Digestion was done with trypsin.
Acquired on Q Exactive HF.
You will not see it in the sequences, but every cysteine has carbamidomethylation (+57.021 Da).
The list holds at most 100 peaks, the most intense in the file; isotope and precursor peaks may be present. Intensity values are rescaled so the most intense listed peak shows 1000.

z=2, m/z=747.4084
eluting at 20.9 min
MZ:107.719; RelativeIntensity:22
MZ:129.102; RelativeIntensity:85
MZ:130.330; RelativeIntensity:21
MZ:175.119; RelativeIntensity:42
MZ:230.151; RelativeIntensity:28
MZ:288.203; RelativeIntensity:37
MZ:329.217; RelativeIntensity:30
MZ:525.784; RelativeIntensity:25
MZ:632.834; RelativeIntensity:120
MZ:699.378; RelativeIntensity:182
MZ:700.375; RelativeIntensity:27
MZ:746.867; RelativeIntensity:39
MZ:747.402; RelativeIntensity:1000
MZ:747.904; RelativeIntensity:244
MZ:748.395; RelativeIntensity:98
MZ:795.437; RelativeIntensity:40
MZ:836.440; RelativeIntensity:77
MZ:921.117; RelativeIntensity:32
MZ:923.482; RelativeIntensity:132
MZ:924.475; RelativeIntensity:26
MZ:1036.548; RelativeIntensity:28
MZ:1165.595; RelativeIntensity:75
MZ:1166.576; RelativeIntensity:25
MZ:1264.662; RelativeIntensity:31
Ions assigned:
- 175.12: y1
- 288.20: y2
- 699.38: y6
- 836.44: y7
- 1036.55: y9
- 1165.60: y10
- 1264.66: y11
- 632.83: y11++
- 230.15: b2
- 329.22: b3
- 795.44: b7
- 747.40: precursor++
- 700.38: y6 M+1
- 747.90: precursor++ M+1
Best candidate: SK(me)VELSHPNAELR
Estimated confidence: 90%
Alternative assignments: -
Modified residues: methylation on K2
Chemical formula: C64H108N20O21
Theoretical neutral mass: 1492.7998 Da
Error: +1.6 ppm
Intensity explained: 80%
Neutral mass: 1492.802 Da
Residues the ladder does not order: S1-K2, L5-S6, P8-E11